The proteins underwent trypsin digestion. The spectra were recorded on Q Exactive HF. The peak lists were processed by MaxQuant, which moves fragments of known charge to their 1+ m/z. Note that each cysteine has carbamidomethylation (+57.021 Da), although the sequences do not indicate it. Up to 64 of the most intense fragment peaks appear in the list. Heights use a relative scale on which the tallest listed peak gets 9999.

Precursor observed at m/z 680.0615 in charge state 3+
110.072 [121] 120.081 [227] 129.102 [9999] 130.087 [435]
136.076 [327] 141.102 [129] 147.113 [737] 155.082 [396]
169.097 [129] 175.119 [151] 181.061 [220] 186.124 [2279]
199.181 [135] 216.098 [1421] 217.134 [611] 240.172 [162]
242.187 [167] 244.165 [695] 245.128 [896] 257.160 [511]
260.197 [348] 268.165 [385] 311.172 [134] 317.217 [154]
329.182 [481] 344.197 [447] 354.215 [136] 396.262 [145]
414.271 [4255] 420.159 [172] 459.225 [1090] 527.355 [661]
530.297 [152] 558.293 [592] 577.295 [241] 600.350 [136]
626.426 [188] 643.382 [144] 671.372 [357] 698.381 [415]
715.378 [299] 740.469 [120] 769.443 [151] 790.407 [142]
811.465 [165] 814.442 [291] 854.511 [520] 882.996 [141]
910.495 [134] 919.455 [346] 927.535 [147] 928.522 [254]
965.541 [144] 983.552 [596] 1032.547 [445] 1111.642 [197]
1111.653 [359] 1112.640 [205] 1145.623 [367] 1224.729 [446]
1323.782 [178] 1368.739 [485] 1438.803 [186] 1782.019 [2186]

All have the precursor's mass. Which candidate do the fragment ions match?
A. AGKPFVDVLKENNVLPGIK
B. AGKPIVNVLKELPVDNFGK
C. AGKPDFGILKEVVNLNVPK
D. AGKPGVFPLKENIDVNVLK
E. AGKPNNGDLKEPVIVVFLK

A fits best. Matched b and y ion counts: 21 for A, 4 for B, 5 for C, 5 for D and 5 for E.

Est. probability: 99%
Ion assignments: y1 +K = 147.113; y2 +I = 260.197; y3 +G = 317.217; y4 +P = 414.271; y5 +L = 527.355; y6 +V = 626.426; y7 +N = 740.469; y8 +N = 854.511; y9 +E = 983.552; y10 +K = 1111.642; y11 +L = 1224.729; y12 +V = 1323.782; y13 +D = 1438.803; y14++ +V = 769.443; y16 +PF = 1782.019; b3 +AGK = 257.160; b4 +P = 354.215; b6 +FV = 600.350; b7 +D = 715.378; b8 +V = 814.442; b9 +L = 927.535; y1-H2O = 129.102; y1-NH3 = 130.087; y2-H2O = 242.187; y4-H2O = 396.262; y9-H2O = 965.541; y16-NH3++ = 882.996; b3-H2O++ = 120.081; b4-NH3++ = 169.097; b9-NH3 = 910.495; LPG internal = 268.165; PFV internal = 344.197; PFVD internal = 459.225; PFVDV internal = 558.293; PFVDVL internal = 671.372; y10 iso1 = 1112.640